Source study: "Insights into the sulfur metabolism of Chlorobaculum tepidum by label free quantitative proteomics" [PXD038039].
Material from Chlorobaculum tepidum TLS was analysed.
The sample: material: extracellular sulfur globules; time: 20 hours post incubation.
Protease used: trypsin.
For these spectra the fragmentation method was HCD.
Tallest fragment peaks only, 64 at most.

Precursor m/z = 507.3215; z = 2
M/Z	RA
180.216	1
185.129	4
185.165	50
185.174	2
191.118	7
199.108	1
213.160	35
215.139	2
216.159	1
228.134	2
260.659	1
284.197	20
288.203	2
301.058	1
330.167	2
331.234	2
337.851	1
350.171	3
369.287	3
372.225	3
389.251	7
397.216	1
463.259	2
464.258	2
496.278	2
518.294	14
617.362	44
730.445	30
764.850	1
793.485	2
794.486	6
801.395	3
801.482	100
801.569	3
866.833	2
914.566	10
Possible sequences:
1. VLAIVETLR 0.99
Modifications: none; Molecular formula: C46H84N12O13; Monoisotopic mass: 1012.6281 Da; Mass error: +0.4 ppm; Intensity explained: 87%; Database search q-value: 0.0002; From protein: Oxidoreductase, FAD-binding (CT1139, Q8KDB5); Precursor neutral mass: 1012.628 Da; Residues whose order the peaks leave open: L8-R9
Peak annotations: 185.13 is int LA, 185.17 is a(2), 213.16 is b(2), 215.14 is int TL, 284.20 is b(3), 288.20 is y(2), 330.17 is int VET, 372.23 is y(3)-NH3, 389.25 is y(3), 518.29 is y(4), 617.36 is y(5), 730.45 is y(6), 801.48 is y(7), 914.57 is y(8)